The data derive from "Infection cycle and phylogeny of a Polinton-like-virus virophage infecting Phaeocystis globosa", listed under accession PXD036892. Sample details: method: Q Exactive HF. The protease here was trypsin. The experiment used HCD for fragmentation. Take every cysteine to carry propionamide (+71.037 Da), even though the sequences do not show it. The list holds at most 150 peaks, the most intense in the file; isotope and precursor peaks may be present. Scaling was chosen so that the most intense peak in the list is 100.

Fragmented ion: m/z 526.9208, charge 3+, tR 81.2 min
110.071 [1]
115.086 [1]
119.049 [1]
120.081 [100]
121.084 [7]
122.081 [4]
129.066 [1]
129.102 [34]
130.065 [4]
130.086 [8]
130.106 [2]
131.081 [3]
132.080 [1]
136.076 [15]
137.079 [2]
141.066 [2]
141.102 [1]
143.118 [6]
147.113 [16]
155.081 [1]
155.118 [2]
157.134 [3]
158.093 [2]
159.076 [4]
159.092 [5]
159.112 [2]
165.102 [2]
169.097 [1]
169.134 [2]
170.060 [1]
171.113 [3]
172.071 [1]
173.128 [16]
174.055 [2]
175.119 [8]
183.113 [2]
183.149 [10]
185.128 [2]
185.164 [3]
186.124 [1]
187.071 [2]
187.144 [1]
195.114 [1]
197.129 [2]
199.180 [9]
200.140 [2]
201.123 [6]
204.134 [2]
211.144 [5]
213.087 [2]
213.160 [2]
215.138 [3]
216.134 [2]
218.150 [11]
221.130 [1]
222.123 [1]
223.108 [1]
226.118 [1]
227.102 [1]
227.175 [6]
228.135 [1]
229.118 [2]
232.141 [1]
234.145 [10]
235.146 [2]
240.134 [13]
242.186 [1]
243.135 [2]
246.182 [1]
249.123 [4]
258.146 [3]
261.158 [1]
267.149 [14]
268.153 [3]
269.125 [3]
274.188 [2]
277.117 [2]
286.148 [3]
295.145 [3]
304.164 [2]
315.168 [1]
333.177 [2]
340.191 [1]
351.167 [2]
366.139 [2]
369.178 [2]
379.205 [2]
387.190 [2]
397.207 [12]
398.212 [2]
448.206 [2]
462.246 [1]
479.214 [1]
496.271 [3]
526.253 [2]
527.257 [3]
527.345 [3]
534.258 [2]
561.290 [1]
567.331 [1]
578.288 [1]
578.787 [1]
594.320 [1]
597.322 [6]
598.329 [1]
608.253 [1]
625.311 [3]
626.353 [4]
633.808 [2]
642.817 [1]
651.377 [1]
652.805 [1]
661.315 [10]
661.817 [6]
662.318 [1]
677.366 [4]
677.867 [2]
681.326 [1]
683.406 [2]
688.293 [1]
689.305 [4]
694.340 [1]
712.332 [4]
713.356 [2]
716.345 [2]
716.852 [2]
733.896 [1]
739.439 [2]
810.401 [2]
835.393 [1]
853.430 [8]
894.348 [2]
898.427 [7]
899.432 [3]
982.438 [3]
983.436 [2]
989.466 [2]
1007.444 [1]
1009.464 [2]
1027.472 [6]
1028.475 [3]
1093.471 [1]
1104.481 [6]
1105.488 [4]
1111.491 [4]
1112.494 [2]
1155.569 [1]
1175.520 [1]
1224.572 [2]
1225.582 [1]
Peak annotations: 147.113 y1 +K | 234.145 y2 +S | 397.207 y3 +Y | 496.271 y4 +V | 597.322 y5 +T | 898.427 y7 +WD | 1027.472 y8 +E | 1155.569 y9 +K | 578.288 y9 2+ | 642.817 y10 2+ +E | 716.345 y11 2+ +F | 295.145 b2 +FF | 681.326 b5 +EKE | 982.438 b7 +WD | 129.102 y1-H2O | 130.086 y1-NH3 | 216.134 y2-H2O | 694.340 y6-H2O | 1009.464 y8-H2O | 633.808 y10-H2O 2+ | 267.149 a2 | 173.128 internal TV-CO | 183.113 internal TV-H2O | 201.123 internal TV | 240.134 internal EK-H2O | 249.123 internal FE-CO | 258.146 internal EK | 277.117 internal FE | 369.178 internal EKE-H2O | 387.190 internal EKE | 479.214 internal DTVY | 534.258 internal FEKE | 120.081 immonium F | 136.076 immonium Y | 159.092 immonium W | 121.084 immonium F isotope | 130.106 y1-H2O isotope | 137.079 immonium Y isotope | 235.146 y2 isotope | 268.153 a2 isotope | 398.212 y3 isotope | 578.787 y9 2+ isotope | 598.329 y5 isotope | 716.852 y11 2+ isotope | 899.432 y7 isotope | 983.436 b7 isotope | 1028.475 y8 isotope
Peptide matches:
1. FFEKEWDTVYSK, firm
Mods: none
Molecular formula: C76H103N15O22
Monoisotopic mass: 1577.7402 Da
Error: +0.2 ppm
Matched intensity: 56%
Backbone bonds with an ion: 10 of 11
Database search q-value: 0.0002
Precursor neutral mass: 1577.741 Da
Residues whose order the peaks leave open: W6-D7